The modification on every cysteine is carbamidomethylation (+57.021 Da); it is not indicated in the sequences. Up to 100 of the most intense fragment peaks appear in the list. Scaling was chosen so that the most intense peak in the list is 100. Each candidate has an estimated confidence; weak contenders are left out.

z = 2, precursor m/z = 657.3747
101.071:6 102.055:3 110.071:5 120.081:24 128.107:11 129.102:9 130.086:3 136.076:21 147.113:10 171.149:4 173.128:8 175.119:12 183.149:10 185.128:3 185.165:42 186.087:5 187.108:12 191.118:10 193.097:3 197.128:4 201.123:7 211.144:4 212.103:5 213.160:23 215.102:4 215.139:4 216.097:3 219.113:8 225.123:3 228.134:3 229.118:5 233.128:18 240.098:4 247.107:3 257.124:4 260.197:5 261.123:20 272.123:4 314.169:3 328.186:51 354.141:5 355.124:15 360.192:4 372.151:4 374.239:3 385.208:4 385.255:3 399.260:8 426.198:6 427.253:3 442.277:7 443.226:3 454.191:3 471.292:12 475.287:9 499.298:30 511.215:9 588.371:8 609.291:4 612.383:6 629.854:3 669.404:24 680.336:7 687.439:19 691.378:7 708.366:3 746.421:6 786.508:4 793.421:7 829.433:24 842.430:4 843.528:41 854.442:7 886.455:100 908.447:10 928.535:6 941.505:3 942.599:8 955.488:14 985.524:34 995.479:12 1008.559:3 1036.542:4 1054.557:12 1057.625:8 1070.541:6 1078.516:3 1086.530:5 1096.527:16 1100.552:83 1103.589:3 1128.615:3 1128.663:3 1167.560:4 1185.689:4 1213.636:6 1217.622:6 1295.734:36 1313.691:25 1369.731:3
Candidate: QGADVGVVITNLK (very strong, 99%)
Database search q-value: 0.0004
Annotated peaks: 101.071 a1; 129.102 y1-H2O; 130.086 y1-NH3; 147.113 y1; 186.087 b2; 240.098 b3-NH3; 257.124 b3; 260.197 y2; 354.141 b4-H2O; 355.124 b4-NH3; 372.151 b4; 374.239 y3; 454.191 b5-NH3; 475.287 y4; 511.215 b6-NH3; 588.371 y5; 687.439 y6; 708.366 b8-H2O; 786.508 y7; 843.528 y8; 942.599 y9; 1036.542 b11-H2O; 1054.557 b11; 1057.625 y10; 1128.663 y11; 1185.689 y12

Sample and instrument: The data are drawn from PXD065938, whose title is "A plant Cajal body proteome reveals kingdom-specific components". The biological material was derived from Nicotiana benthamiana. Conditions of this sample: material: leaf nuclear fractions and isolated Cajal bodies; extract: fluorescence-activated sorted nuclei and particles, crosslink reversed; method: label-free, Orbitrap Exploris 480, top20 HCD; pooled peak list. Proteins were proteolysed with trypsin. Note that fragments of known charge are reported as if singly charged.